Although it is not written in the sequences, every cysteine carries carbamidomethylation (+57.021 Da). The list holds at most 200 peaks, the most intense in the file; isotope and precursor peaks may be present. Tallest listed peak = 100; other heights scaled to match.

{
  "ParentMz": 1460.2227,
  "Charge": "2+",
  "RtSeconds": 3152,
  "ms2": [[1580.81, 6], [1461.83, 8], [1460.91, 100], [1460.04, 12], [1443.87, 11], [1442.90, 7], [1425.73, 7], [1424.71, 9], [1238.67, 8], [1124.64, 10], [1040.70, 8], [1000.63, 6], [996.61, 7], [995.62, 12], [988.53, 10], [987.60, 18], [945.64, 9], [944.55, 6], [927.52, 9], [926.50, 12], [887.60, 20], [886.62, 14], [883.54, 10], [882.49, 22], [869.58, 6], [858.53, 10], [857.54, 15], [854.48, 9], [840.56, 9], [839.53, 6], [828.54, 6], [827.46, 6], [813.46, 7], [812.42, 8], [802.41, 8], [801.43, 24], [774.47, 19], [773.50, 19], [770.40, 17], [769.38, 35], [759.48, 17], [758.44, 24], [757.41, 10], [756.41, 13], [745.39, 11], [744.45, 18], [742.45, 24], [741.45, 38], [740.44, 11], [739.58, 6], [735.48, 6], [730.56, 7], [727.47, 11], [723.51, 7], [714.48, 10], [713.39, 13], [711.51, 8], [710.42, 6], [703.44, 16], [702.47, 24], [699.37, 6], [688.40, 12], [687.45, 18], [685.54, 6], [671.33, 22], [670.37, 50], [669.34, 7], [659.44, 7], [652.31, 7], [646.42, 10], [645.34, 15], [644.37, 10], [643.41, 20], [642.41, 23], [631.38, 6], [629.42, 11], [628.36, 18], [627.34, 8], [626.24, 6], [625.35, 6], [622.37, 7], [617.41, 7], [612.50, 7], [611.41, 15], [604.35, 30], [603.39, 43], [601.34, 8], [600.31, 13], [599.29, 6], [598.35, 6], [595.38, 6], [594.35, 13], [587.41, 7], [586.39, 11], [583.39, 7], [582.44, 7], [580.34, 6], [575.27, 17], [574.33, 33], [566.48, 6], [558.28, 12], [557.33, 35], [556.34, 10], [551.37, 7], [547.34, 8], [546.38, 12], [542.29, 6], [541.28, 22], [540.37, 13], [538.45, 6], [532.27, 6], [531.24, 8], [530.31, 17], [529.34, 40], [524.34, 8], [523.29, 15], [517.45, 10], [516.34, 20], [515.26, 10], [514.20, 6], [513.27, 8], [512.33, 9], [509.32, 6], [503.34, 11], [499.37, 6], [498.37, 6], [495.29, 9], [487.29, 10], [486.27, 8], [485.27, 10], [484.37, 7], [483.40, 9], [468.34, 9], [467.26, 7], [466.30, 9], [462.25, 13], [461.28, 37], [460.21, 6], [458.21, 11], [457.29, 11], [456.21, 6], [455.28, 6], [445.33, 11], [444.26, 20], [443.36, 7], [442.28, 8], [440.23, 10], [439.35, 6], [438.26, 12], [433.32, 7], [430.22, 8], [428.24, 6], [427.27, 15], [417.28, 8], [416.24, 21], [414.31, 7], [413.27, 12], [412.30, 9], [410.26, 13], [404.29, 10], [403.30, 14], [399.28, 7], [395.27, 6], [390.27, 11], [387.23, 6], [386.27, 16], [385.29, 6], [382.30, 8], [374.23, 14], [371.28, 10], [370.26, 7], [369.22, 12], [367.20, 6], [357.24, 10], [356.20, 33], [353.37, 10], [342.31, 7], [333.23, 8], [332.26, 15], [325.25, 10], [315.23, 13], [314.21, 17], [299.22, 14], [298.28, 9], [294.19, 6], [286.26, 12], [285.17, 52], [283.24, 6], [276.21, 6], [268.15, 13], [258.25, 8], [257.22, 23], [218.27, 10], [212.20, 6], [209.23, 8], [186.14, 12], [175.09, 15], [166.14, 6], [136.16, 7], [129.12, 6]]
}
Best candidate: FHAGQEVLLTGWGVGENHWGGLAEQAR
Est. probability: 99%
Molecular formula: C131H191N39O38; Theoretical neutral mass: 2918.4212 Da; Share of listed intensity explained: 25%; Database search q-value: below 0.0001; Precursor neutral mass: 2918.431 Da
Peak annotations: y1 = 175.09; a2 = 257.22; b2 = 285.17; b3 = 356.20; y3 = 374.23; b4-H2O = 395.27; b4 = 413.27; y4-H2O = 485.27; y4 = 503.34; b5-H2O = 523.29; b5 = 541.28; b5 M+1 = 542.29; y5-H2O = 556.34; y5 = 574.33; y5 M+1 = 575.27; b6-H2O = 652.31; b6 = 670.37; b6 M+1 = 671.33; y6 = 687.45; y7 = 744.45; y7 M+1 = 745.39; b7 = 769.38; b7 M+1 = 770.40; y8 = 801.43; y8 M+1 = 802.41; a8 = 854.48; b8 = 882.49; b8 M+1 = 883.54; y9 = 987.60; y9 M+1 = 988.53; b9 = 995.62; b9 M+1 = 996.61; y10 = 1124.64; y11 = 1238.67; y13 = 1424.71; y13 M+1 = 1425.73; y15 = 1580.81

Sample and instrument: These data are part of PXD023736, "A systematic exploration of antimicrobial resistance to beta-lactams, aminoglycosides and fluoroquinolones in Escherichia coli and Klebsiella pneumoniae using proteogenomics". Sample: Escherichia coli. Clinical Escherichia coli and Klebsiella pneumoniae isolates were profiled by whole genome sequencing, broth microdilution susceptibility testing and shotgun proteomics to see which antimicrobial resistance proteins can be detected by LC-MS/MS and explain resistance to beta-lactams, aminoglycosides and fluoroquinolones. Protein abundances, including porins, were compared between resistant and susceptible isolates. The sample: material: cell pellet; medium: Mueller-Hinton II broth; time: overnight culture. Protease used: trypsin. Mass spectrometer: Orbitrap Fusion Lumos. Fragmentation method: HCD. The fragment scans are low resolution (about ±0.5 m/z).